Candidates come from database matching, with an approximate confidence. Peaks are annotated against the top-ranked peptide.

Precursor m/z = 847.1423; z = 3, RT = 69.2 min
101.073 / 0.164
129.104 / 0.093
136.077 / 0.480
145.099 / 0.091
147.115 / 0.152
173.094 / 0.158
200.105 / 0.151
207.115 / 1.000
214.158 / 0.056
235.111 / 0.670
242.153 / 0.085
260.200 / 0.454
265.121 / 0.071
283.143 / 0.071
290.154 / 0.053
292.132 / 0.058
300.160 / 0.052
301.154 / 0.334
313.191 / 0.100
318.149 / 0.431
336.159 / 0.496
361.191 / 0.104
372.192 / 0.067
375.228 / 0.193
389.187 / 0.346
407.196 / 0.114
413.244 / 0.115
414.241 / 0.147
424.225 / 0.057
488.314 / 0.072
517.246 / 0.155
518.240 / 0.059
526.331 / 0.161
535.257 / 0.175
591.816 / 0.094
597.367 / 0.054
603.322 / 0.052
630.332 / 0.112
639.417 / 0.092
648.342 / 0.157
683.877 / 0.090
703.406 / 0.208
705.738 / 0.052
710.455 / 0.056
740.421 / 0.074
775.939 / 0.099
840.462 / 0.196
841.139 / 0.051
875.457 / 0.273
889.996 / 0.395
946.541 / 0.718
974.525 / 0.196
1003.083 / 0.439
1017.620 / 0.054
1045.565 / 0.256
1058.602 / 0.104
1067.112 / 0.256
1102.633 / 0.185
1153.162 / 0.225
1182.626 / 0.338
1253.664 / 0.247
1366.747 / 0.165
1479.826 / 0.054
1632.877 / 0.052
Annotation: y1 +K = 147.115 | y2 +L = 260.200 | y3 +D = 375.228 | y4 +I = 488.314 | y6 +SQ = 703.406 | y8 +GD = 875.457 | y9 +V = 974.525 | y10 +A = 1045.565 | y11 +H = 1182.626 | y11(2+) = 591.816 | y12 +A = 1253.664 | y13 +L = 1366.747 | y13(2+) = 683.877 | y14 +I = 1479.826 | y14(2+) = 740.421 | y15(2+) +A = 775.939 | y16(2+) +E = 840.462 | y17(2+) +V = 889.996 | y18(2+) +I = 946.541 | y19(2+) +I = 1003.083 | y20(2+) +Q = 1067.112 | y21(2+) +A = 1102.633 | y22(2+) +T = 1153.162 | b2 +AY = 235.111 | b3 +T = 336.159 | b4 +A = 407.196 | b5 +Q = 535.257 | b6 +I = 648.342 | y1-18 = 129.104 | y20-17(2+) = 1058.602 | b3-18 = 318.149 | b4-18 = 389.187 | b5-18 = 517.246 | b6-18 = 630.332 | a2 = 207.115 | p-18(3+) = 841.139 | internal TA-28 = 145.099 | internal TA = 173.094 | internal AQ = 200.105 | internal QI-28 = 214.158 | internal QI = 242.153 | internal YT = 265.121 | internal TAQ-18 = 283.143 | internal VEA = 300.160 | internal TAQ = 301.154 | internal AQI = 313.191 | internal IVEA = 413.244 | internal TAQI = 414.241 | immonium Q = 101.073 | immonium Y = 136.077
Proposed peptides: {"AYTAQIIVEAILAHAVGDSQIDLK": "99%"}
Molecular formula: C114H187N29O36
Calculated mass: 2538.3694 Da
Source protein: Glutamine--fructose-6-phosphate aminotransferase [isomerizing] (glmS, A0AB35G0H0)
Taxon: Leuconostoc gelidum
Precursor neutral mass: 2538.405 Da

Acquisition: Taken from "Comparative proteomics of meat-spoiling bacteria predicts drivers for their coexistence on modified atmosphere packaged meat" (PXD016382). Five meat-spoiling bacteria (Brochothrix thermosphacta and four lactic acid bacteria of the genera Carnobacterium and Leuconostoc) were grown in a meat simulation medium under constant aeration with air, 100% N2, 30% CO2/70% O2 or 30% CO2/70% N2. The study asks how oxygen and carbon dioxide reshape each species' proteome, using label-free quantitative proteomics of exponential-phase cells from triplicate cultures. Protease used: trypsin. How were the spectra acquired? On Q Exactive HF-X, using HCD.